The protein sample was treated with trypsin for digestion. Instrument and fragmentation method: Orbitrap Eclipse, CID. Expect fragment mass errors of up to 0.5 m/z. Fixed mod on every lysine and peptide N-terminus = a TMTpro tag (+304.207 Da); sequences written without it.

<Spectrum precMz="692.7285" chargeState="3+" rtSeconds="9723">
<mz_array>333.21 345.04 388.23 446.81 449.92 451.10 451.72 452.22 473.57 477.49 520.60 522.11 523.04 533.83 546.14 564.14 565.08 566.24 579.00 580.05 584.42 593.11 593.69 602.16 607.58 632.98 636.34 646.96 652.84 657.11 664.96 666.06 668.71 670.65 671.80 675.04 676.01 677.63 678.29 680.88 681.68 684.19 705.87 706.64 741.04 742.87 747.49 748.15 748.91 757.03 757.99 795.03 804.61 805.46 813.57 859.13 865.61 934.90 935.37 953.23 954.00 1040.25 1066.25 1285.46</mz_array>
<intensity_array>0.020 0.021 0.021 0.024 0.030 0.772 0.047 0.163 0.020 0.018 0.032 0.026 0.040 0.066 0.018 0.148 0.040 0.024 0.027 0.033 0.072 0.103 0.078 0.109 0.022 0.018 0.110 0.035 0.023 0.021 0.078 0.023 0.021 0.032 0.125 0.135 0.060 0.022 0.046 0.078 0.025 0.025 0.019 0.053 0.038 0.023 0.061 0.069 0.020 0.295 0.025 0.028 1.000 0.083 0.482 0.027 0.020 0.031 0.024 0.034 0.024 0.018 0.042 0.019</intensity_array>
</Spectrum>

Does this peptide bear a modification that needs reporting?
No, none.

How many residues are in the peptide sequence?
The peptide is 13 residues long.

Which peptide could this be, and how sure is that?
FSDSVLLTDETIK - 0.99

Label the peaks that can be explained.
mz,ion
451.10,y1
564.14,y2
741.04,b4
953.23,b6
533.83,b7²⁺
757.03,b11²⁺
813.57,b12²⁺
804.61,b12-H2O²⁺
565.08,y2 iso1